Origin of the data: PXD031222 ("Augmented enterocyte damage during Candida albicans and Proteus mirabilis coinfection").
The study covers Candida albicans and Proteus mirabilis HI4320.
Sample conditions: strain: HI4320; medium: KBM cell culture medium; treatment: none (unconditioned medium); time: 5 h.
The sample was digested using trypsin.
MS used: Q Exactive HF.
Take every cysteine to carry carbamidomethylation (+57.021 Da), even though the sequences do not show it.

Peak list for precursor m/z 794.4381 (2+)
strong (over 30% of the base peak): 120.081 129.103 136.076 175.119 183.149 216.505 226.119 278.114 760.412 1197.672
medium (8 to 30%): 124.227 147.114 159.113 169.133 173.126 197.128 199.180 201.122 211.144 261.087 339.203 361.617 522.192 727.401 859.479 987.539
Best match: YNIPLQVCVAAALR (fairly high)
PTMs: only the fixed ones
Chemical formula: C71H118N20O19S
Precursor mass error: +0.9 ppm
Share of listed intensity explained: 52%
Bond coverage: 6 of 13
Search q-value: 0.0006
Protein: Sulfurtransferase TusD (tusD, B4EYW2)
Location: 73-86
Taxon: Proteus mirabilis
Neutral mass: 1586.862 Da
Matched peaks:
m/z 175.119: y1
m/z 760.412: y7
m/z 859.479: y8
m/z 987.539: y9
m/z 1197.672: y11
m/z 278.114: b2
m/z 261.087: b2-NH3
m/z 183.149: internal IP-CO
m/z 211.144: internal IP
m/z 339.203: internal PLQ
m/z 136.076: Y immonium